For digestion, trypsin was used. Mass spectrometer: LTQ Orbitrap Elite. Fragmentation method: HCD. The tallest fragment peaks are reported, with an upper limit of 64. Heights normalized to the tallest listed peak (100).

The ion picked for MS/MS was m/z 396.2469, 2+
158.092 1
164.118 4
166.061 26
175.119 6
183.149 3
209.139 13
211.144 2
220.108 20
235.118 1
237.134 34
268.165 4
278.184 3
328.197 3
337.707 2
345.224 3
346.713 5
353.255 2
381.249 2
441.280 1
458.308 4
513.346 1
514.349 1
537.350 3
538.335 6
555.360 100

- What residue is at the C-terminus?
  It is arginine (R).

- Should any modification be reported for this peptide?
  No.

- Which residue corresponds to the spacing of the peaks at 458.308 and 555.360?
  The interval measures 97.052 and matches proline (P), residue mass 97.053.

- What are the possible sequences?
  VHPIGIR - confident

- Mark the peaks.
  555.36: y_5; 237.13: b_2; 209.14: a_2; 538.34: y_5-NH3; 175.12: y_1; 346.71: y_6 2+; 268.17: internal PIG; 458.31: y_4; 278.18: y_5 2+; 345.22: y_3; 328.20: y_3-NH3; 183.15: internal PI-CO; 381.25: internal PIGI; 211.14: internal PI; 158.09: y_1-NH3; 441.28: y_4-NH3; 235.12: internal HP

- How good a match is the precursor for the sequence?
  Error in ppm: -2.7 (calculated m/z 396.2480).

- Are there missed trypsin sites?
  None were missed.